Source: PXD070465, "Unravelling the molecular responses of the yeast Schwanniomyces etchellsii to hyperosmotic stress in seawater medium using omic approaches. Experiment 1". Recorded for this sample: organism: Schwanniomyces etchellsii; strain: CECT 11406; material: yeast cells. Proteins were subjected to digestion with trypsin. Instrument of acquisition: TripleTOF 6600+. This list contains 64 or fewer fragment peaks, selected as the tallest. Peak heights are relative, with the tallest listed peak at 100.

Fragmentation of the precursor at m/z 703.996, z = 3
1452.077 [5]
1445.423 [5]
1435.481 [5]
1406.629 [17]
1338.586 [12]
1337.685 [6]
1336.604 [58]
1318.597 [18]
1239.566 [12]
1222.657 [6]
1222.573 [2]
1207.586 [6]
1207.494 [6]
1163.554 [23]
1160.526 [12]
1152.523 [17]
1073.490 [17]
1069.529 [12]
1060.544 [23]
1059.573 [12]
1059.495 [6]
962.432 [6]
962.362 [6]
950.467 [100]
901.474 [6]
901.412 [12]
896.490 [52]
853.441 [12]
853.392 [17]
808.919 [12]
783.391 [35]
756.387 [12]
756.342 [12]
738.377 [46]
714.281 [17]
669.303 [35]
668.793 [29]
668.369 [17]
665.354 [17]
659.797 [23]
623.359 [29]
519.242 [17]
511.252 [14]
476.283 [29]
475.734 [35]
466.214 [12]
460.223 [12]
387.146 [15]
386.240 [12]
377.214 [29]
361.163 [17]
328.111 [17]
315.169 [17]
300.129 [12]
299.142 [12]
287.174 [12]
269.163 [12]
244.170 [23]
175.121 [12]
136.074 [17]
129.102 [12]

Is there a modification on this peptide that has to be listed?
Yes. To report: carbamidomethylation on C7.

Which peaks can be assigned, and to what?
175.121 = y1; 377.214 = y3; 476.283 = y4; 623.359 = y5; 738.377 = y6; 853.392 = y7; 950.467 = y8; 475.734 = y8 2+; 519.242 = y9 2+; 1152.523 = y10; 1239.566 = y11; 1336.604 = y12; 668.793 = y12 2+; 315.169 = b4; 1073.490 = b11; 1160.526 = b12; 1318.597 = y12-H2O; 659.797 = y12-H2O 2+; 287.174 = a4; 460.223 = int. VVTC[+57.0215]

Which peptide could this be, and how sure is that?
- GTGVVTC[+57.0215]VPSDSPDDFVTTR, 99%

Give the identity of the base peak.
m/z 950.467 is labelled y8, which refers to the last 8 residues (PDDFVTTR), charge 1+.

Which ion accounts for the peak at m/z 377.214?
m/z 377.214 = y3; the last 3 residues (TTR), charge 1+.

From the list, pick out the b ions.
b4, b11 and b12.

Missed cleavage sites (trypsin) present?
None.